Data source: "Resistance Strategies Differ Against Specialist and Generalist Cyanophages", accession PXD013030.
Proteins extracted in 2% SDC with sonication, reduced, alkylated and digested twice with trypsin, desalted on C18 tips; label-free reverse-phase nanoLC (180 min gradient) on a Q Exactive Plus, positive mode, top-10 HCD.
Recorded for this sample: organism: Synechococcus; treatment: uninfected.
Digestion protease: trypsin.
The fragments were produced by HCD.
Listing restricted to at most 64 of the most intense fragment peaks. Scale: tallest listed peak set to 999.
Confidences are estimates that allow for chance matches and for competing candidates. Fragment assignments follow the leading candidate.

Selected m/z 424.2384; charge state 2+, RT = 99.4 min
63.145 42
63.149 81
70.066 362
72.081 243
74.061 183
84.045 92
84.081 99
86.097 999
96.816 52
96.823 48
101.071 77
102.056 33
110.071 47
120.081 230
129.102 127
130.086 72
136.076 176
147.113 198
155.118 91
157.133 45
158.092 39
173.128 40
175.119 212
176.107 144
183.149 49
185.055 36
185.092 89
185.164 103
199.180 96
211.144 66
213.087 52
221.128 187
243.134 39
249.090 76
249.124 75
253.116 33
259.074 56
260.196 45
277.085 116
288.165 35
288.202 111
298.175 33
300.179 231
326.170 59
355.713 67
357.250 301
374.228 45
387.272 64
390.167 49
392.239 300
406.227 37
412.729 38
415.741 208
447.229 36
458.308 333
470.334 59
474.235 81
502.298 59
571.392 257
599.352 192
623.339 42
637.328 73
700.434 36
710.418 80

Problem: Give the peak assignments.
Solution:
175.119 → y1
288.202 → y2
458.308 → y4
571.392 → y5
700.434 → y6
277.085 → b2
390.167 → b3
158.092 → y1-NH3
213.087 → b2-CH4SO
259.074 → b2-H2O
326.170 → b3-CH4SO
249.090 → a2
392.239 → p-CH4SO(2+)
84.045 → E-H2O immonium
86.097 → L/I immonium
102.056 → E immonium

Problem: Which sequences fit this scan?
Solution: M[+15.9949]ELGLIR (0.99)

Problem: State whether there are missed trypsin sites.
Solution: No missed cleavages.

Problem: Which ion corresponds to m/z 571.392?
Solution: m/z 571.392, ion y5, the last 5 residues (LGLIR), charge 1+.

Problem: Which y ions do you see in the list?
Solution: y1, y2, y4, y5 and y6.

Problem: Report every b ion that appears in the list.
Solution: b2 and b3.